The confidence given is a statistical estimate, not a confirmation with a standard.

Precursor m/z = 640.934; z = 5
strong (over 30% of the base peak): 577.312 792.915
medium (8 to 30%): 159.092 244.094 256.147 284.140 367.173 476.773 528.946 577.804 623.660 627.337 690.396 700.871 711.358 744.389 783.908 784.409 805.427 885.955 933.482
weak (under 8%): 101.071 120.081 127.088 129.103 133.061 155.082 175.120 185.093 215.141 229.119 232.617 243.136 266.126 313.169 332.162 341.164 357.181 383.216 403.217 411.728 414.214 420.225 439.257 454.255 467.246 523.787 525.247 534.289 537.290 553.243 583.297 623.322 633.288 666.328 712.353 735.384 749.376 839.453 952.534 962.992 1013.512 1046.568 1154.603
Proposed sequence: HQTPLLDQLETGPWPSFVSDIKQEAAHR
Probability correct: 99%
Formula: C143H218N40O44; Backbone bonds with an ion: 25 of 27; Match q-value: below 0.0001; Protein match: Dissimilatory-type sulfite reductase subunit alpha (dsrA, A0A4P6I528); Observed mass: 3199.634 Da; Order not fixed by the main ion series: H1-Q2, A26-H27
Peaks accounted for: 175.120 = y1; 383.216 = y3; 454.255 = y4; 583.297 = y5; 711.358 = y6; 839.453 = y7; 420.225 = y7 2+; 952.534 = y8; 476.773 = y8 2+; 534.289 = y9 2+; 1154.603 = y10; 577.804 = y10 2+; 627.337 = y11 2+; 700.871 = y12 2+; 744.389 = y13 2+; 792.915 = y14 2+; 528.946 = y14 3+; 885.955 = y15 2+; 623.322 = y16 3+; 962.992 = y17 2+; 1013.512 = y18 2+; 266.126 = b2; 367.173 = b3; 232.617 = b4 2+; 577.312 = b5; 690.396 = b6; 805.427 = b7; 403.217 = b7 2+; 933.482 = b8; 467.246 = b8 2+; 1046.568 = b9; 523.787 = b9 2+; 735.384 = y13-H2O 2+; 783.908 = y14-H2O 2+; 784.409 = y14-NH3 2+; 127.088 = internal GP-CO; 155.082 = internal GP; 185.093 = internal PS; 215.141 = internal LE-CO; 229.119 = internal LD; 243.136 = internal LE; 244.094 = internal DQ; 256.147 = internal PW-CO; 284.140 = internal PW; 332.162 = internal PSF; 341.164 = internal GPW; 357.181 = internal LDQ; 439.257 = internal PLLD; 633.288 = internal PSFVSD; 101.071 = immonium Q; 120.081 = immonium F; 159.092 = immonium W; 623.660 = y16 3+ 13C

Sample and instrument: Experimental condition: material: cells; genotype: wild type; treatment: electron donor: ethanol; dose: 20 mM; medium: sulfate basal medium with cobalt and vitamin B12; time: mid-exponential phase. The digest was prepared with trypsin. Note that the data were acquired on Orbitrap Exploris 480 with HCD fragmentation.